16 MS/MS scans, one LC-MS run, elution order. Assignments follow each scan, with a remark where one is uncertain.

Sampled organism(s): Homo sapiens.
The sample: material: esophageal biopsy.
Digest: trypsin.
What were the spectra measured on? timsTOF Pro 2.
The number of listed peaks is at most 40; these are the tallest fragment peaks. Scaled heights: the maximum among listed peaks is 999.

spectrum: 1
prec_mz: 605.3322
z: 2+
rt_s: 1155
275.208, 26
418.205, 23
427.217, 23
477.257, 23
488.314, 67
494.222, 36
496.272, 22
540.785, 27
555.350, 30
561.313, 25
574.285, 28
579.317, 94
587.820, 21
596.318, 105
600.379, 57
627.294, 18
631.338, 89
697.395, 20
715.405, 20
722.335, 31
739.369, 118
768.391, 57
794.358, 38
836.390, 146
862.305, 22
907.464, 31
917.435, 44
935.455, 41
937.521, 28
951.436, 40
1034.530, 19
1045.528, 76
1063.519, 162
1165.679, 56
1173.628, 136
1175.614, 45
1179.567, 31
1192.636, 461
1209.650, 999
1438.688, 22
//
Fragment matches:
275.208	y2
488.314	y4
627.294	y5
722.335	b6
836.390	b7
935.455	b8
917.435	b8-H2O
1045.528	b9-H2O
596.318	precursor-H2O++
1209.650	precursor
Potential peptides: {"LRAEIDNVKK, carrying an aluminium ion in place of three protons (+23.958 Da) at an undetermined site": "possible"}

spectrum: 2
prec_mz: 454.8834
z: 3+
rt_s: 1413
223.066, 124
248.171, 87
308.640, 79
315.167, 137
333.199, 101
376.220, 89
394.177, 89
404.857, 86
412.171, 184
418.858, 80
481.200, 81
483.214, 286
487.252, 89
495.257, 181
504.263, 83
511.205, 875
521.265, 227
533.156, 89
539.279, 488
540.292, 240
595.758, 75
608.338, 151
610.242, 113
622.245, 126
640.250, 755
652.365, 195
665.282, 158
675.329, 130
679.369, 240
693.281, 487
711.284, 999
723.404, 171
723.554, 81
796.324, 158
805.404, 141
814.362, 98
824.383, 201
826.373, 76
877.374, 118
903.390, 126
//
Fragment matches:
376.220	y3
539.279	y4
652.365	y5
723.404	y6
487.252	b5
640.250	b6
711.284	b7
824.383	b8
521.265	y4-H2O
622.245	b6-H2O
693.281	b7-H2O
Potential peptides: {"SKAEAEALYQTK, carrying an aluminium ion in place of three protons (+23.958 Da) at an undetermined site": "possible"}

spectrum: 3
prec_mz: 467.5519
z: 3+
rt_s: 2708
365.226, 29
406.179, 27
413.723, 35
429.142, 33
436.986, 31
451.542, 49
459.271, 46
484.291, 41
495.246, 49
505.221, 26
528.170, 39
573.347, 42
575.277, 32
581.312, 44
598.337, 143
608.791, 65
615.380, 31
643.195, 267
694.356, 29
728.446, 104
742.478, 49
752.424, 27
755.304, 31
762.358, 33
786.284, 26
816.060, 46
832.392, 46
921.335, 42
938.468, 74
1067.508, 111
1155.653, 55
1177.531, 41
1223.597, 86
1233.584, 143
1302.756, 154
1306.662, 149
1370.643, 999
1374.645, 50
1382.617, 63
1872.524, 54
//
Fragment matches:
728.446	y6
938.468	y8
1067.508	y9
786.284	b7
484.291	y4-NH3
598.337	y5-NH3
575.277	y10-NH3++
Potential peptides: {"M(+15.99)SVEADINGLRR, carrying an aluminium ion in place of three protons (+23.958 Da) at an undetermined site": "possible"}

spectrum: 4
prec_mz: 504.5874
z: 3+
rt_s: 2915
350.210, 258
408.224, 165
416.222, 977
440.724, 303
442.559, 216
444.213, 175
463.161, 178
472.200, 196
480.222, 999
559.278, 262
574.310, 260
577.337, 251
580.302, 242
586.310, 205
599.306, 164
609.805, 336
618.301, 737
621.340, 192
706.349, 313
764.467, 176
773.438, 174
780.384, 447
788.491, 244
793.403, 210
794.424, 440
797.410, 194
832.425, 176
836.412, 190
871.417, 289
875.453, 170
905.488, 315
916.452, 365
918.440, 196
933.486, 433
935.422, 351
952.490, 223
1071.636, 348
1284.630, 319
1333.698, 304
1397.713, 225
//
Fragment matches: no assignments
Potential peptides: no peptide assigned

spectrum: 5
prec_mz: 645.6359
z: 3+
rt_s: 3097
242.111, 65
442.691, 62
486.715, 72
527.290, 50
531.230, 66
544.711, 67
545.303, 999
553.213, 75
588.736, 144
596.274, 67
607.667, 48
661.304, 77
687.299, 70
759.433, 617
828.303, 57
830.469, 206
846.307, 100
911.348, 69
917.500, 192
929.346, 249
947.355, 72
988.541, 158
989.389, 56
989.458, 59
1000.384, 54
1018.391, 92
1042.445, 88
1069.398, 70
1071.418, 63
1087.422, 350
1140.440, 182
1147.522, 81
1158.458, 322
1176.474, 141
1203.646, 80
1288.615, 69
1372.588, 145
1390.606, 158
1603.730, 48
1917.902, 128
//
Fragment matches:
545.303	y5
759.433	y7
830.469	y8
917.500	y9
988.541	y10
846.307	b8
947.355	b9
1018.391	b10
553.213	b11++
1176.474	b12
588.736	b12++
1390.606	b14
527.290	y5-H2O
661.304	b7-H3PO4
828.303	b8-H2O
929.346	b9-H2O
1000.384	b10-H2O
1087.422	b11-H2O
544.711	b11-NH3++
1158.458	b12-H2O
1372.588	b14-H2O
687.299	b14-NH3++
Potential peptides: {"SGGSRS(+79.97)FSTASAITPSVSR": "possible", "SGGS(+79.97)RSFSTASAITPSVSR": "possible", "S(+79.97)GGSRSFSTASAITPSVSR": "unlikely"}

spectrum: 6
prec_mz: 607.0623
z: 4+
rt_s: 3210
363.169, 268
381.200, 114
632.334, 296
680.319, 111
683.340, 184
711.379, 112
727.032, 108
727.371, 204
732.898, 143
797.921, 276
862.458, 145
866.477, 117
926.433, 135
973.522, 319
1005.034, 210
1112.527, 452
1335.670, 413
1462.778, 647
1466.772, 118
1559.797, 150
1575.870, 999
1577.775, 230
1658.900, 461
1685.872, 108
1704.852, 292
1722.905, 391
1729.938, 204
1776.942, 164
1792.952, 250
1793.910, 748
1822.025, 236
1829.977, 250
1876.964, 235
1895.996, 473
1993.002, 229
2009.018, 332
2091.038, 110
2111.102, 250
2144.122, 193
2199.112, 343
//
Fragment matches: no assignments
Potential peptides: no peptide assigned

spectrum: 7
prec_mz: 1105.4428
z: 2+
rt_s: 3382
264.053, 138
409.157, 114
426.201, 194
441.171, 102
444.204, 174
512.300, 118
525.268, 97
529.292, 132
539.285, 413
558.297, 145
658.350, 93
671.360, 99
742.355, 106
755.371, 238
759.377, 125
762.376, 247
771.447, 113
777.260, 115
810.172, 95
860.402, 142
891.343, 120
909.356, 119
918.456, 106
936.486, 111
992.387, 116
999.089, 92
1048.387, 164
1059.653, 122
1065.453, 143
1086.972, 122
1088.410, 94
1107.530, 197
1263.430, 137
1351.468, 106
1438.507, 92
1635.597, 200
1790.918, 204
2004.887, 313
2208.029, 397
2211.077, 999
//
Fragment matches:
777.260	y8
1263.430	y12
444.204	b4
759.377	b6
860.402	b7
1635.597	y15-H2O
426.201	b4-H2O
539.285	b5-H2O
742.355	b6-NH3
Potential peptides: {"DNLTLW(+15.99)TSDQQDDDGGEGNN": "possible"}

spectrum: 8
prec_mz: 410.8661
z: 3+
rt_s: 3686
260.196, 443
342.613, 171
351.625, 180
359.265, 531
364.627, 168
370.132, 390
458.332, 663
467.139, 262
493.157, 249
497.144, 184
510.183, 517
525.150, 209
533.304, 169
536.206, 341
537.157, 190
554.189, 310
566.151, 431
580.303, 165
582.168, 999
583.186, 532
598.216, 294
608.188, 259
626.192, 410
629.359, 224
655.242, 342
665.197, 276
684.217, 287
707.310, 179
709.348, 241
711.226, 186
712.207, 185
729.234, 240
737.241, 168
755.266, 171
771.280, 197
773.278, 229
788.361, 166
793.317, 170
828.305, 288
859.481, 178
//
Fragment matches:
260.196	y2
359.265	y3
458.332	y4
626.192	b6
773.278	b7
608.188	b6-H2O
755.266	b7-H2O
Potential peptides: {"TAAENDFVVLK and an aluminium ion in place of three protons (+23.958 Da), position not fixed by the fragments": "possible"}

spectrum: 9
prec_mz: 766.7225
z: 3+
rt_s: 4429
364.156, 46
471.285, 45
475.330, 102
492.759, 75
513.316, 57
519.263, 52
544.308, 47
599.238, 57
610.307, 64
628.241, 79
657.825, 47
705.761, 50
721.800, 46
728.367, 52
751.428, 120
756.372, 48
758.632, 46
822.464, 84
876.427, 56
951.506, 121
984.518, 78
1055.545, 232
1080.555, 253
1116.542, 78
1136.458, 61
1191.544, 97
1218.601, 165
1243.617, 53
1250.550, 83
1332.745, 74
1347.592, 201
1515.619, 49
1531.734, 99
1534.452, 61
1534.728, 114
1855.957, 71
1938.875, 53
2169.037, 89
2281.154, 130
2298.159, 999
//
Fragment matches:
475.330	y4
751.428	y6
822.464	y7
951.506	y8
1080.555	y9
1243.617	y10
657.825	y11++
984.518	b9
492.759	b9++
1055.545	b10
1218.601	b11
519.263	b10-H2O++
2298.159	precursor
Potential peptides: {"KGIVDQSQQAYQ(+0.98)EAFEISKK": "probable"}
Mods: deamidation on Q12; Monoisotopic mass: 2297.1539 Da; Precursor mass error: -3.6 ppm; Share of listed intensity explained: 55%

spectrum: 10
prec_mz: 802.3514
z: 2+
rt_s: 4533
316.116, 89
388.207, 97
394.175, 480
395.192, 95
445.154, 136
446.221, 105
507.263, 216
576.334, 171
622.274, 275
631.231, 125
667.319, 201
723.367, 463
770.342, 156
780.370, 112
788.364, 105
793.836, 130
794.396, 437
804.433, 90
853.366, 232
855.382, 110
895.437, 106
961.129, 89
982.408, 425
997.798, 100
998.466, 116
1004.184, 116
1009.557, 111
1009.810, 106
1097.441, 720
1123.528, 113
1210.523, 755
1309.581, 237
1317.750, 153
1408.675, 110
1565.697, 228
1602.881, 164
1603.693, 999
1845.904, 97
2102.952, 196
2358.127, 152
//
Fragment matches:
667.319	y5
853.366	y7
982.408	y8
1097.441	y9
1210.523	y10
1309.581	y11
394.175	b3
507.263	b4
793.836	precursor-NH3++
1603.693	precursor
445.154	int. EADE
Potential peptides: {"M(+15.99)FVLDEADEM(+31.99)LSR": "probable"}
Mods: oxidation on M1 and dioxidation on M10; Monoisotopic mass: 1602.6906 Da; Precursor mass error: -1.4 ppm; Share of listed intensity explained: 51%

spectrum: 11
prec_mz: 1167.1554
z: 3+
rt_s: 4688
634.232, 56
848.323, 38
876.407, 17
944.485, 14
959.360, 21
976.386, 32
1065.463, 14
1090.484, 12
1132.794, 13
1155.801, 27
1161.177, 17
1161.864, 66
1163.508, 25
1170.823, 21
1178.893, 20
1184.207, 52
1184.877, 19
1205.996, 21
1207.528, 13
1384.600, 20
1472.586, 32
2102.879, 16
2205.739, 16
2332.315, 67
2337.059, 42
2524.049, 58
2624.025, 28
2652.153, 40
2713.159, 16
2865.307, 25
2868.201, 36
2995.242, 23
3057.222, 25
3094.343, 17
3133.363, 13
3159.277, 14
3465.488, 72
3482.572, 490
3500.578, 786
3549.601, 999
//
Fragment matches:
634.232	y5
848.323	y7
976.386	y8
2624.025	y23
876.407	b7
1205.996	b21++
2524.049	b22
2652.153	b23
2995.242	b26
959.360	y8-NH3
Potential peptides: {"DNLTLW(+31.99)TSDM(+15.99)QGDGEEQNKEALQDVEDENQ": "unlikely"}

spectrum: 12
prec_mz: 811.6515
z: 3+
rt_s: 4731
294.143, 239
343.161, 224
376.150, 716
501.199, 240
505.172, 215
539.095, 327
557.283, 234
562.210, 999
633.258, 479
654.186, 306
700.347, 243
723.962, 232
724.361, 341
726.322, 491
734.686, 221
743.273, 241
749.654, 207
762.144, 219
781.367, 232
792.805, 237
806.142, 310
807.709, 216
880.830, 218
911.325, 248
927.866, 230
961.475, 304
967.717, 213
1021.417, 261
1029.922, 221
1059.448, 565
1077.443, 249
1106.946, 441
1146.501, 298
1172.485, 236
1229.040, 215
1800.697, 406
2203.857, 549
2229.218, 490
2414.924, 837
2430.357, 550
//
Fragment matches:
376.150	y4
562.210	y6
633.258	y7
2203.857	y21
343.161	b3
557.283	b5
1800.697	b16
Potential peptides: {"DNLTLWTSDTQGDEAEAGEGGEN plus an aluminium ion in place of three protons (+23.958 Da), site not determined": "possible"}

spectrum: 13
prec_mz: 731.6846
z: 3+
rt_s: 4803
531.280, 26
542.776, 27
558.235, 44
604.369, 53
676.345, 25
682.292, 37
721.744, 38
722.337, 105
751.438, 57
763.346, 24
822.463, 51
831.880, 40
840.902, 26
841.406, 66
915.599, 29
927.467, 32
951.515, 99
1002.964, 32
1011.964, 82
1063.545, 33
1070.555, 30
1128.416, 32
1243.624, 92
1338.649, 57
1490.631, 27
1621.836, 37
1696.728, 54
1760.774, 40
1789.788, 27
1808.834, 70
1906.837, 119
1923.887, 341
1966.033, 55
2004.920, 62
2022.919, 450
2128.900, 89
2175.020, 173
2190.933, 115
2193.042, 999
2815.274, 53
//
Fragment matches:
604.369	y5
751.438	y6
822.463	y7
840.902	y14++
1808.834	y15
1923.887	y16
2022.919	y17
1011.964	y17++
927.467	b9
831.880	y14-H2O++
1906.837	y16-NH3
2004.920	y17-H2O
1002.964	y17-H2O++
2193.042	precursor
Potential peptides: {"GIVDQSQQAYQEAFEISKK with an aluminium ion in place of three protons (+23.958 Da) (unlocalised)": "possible"}

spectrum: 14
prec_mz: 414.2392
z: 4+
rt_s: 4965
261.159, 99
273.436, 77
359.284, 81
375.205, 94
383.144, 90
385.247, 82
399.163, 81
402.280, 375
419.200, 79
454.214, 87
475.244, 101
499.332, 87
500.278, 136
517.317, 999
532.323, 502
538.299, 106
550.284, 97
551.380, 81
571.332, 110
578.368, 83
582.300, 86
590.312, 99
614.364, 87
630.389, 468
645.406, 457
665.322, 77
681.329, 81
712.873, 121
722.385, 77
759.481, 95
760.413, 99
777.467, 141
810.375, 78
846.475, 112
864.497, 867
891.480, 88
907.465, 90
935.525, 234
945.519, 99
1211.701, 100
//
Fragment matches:
402.280	y3
517.317	y4
630.389	y5
777.467	y6
864.497	y7
935.525	y8
500.278	y4-NH3
846.475	y7-H2O
261.159	int. FI
Potential peptides: {"VLNNKFASFIDKVR via the M+3 peak": "probable"}
Mods: none; Monoisotopic mass: 1649.9253 Da; Share of listed intensity explained: 49%

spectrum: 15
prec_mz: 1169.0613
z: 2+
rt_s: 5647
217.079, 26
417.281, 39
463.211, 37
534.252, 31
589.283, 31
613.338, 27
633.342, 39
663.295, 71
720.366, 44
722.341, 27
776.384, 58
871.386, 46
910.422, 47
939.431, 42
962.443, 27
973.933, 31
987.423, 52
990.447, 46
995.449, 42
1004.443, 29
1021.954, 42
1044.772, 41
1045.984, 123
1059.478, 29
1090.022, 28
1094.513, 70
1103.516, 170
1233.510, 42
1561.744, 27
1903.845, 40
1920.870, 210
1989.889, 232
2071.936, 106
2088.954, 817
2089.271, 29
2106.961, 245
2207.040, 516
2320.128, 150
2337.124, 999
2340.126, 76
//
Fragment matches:
633.342	y6
720.366	y7
1561.744	y14
463.211	b4
534.252	b5
663.295	b6
776.384	b7
910.422	b16++
1920.870	b17
1004.443	b18++
2106.961	b19
1103.516	b20++
1903.845	b17-NH3
1989.889	b18-H2O
995.449	b18-H2O++
2088.954	b19-H2O
1094.513	b20-H2O++
2337.124	precursor
217.079	int. DT
Potential peptides: {"ALYDAELSQM(+15.99)QTHISDTSVVL": "probable"}
Mods: oxidation on M10; Monoisotopic mass: 2336.1206 Da; Precursor mass error: -5.4 ppm; Share of listed intensity explained: 68%; Termini: one end was not made by the enzyme

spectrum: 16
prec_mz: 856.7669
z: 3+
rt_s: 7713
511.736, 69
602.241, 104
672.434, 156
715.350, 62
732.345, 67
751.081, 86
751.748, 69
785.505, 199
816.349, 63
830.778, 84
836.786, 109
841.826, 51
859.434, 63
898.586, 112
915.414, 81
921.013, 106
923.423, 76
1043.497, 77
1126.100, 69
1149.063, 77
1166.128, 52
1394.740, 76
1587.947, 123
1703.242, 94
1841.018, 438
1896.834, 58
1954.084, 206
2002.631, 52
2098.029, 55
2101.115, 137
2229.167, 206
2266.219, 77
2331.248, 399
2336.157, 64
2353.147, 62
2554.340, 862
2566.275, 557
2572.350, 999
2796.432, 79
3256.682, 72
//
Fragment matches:
785.505	y7
898.586	y8
2098.029	y20
1149.063	y22++
Potential peptides: {"VATAQDDITGDGTTSNVLIIGELLK plus an aluminium ion in place of three protons (+23.958 Da), site not determined": "possible"}